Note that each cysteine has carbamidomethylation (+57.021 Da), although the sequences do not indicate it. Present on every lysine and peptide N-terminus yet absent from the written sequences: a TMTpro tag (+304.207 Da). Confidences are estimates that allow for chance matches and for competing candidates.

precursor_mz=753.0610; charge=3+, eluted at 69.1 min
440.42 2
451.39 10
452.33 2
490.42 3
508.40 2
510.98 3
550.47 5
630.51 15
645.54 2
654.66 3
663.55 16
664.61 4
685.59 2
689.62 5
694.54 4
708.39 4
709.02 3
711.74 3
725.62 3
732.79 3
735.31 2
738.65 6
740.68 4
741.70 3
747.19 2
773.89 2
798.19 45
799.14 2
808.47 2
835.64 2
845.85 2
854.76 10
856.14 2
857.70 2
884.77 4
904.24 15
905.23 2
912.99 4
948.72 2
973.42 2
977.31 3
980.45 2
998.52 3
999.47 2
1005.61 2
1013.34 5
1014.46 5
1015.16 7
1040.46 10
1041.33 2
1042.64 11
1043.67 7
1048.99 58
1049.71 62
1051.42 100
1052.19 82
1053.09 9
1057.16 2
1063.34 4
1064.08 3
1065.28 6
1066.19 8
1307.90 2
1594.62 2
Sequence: GQGFNAATGEYGDLVK plus a sodium ion in place of a proton (+21.982 Da), site not determined [fairly confident]
Assignments: y1 451.39, y1 isotope 452.33, b2 490.42, y2 550.47, b10++ 630.51, y9++ 654.66, y3 663.55, y3 isotope 664.61, b4 694.54, y11++ 725.62, b12++ 740.68, precursor-H2O+++ 747.19, b13++ 798.19, b5 808.47, y5 835.64, b14++ 854.76, y13++ 856.14, y14++ 884.77, b15++ 904.24, y6 998.52, y6 isotope 999.47, b8 1051.42

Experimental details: The sample material stems from Streptomyces venezuelae. The sample: strain: NRRL B-65442; material: mycelium from agar colonies; time: 5 days; mixed channels: wild type and mtrA deletion, each on MYM agar and R2YE agar; genome: NZ_CP018074.1. Proteolytic enzyme: trypsin. Which instrument and fragmentation? Orbitrap Eclipse and CID. Fragment tolerance: 0.5 m/z.